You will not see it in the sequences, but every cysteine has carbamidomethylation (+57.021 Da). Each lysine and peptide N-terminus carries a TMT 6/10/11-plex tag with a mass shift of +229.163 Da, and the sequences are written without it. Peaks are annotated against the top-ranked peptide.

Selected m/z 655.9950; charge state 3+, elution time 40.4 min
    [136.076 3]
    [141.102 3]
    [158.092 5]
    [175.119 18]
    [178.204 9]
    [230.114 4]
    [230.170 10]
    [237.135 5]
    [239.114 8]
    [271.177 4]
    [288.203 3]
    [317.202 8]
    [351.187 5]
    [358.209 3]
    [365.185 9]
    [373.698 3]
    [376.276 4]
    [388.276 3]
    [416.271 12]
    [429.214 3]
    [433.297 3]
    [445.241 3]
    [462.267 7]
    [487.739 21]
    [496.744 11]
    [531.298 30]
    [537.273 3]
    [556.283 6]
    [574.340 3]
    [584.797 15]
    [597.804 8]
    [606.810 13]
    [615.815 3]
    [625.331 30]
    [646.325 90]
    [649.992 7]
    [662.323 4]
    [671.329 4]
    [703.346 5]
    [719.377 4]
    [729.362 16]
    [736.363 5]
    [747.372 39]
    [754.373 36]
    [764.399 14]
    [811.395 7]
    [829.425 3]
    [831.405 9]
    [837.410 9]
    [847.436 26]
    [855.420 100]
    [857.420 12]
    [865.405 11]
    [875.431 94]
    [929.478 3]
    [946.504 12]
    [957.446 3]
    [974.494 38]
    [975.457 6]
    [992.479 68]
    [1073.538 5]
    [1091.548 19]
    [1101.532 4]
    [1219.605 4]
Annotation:
175.12	y1 +R
288.20	y2 +L
462.27	y4 +SS
625.33	y5 +Y
754.37	y6 +E
855.42	y7 +T
992.48	y8 +H
496.74	y8^2+
1091.55	y9 +V
1219.61	y10 +Q
317.20	b1 +S
416.27	b2 +V
531.30	b3 +D
646.33	b4 +D
747.37	b5 +T
875.43	b6 +Q
974.49	b7 +V
556.28	b8^2+ +H
606.81	b9^2+ +T
671.33	b10^2+ +E
158.09	y1-NH3
271.18	y2-NH3
358.21	y3-NH3
445.24	y4-NH3
736.36	y6-H2O
837.41	y7-H2O
975.46	y8-NH3
487.74	y8-H2O^2+
1073.54	y9-H2O
537.27	y9-H2O^2+
729.36	b5-H2O
857.42	b6-H2O
597.80	b9-H2O^2+
662.32	b10-H2O^2+
388.28	a2
719.38	a5
847.44	a6
946.50	a7
649.99	precursor-H2O^3+
230.11	internal TQ
237.14	internal VH
239.11	internal HT
136.08	imm(Y)
230.17	intact tag
Best hit: SVDDTQVHTEYSSLR, 99%
PTMs: only the fixed ones | Monoisotopic mass: 1964.9642 Da | Mass error: -0.5 ppm | Share of listed intensity explained: 87% | Bonds covered: 13 of 14 | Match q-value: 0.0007 | Species: Mus musculus | Measured neutral mass: 1964.963 Da | Peptide ends: one end was not made by the enzyme | Stretches of unproven order: none

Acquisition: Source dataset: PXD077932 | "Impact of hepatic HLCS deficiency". Organism: Mus musculus. Experimental condition: run type: fraction series; material: liver; genotype: Hlcs floxed; time: 24 h fasted; tmt mix: eGFP-injected control and iCre-injected Hlcs liver knockout; fraction: 9. Proteins were digested with trypsin. Mass spectrometer Orbitrap Fusion Lumos, fragmentation HCD.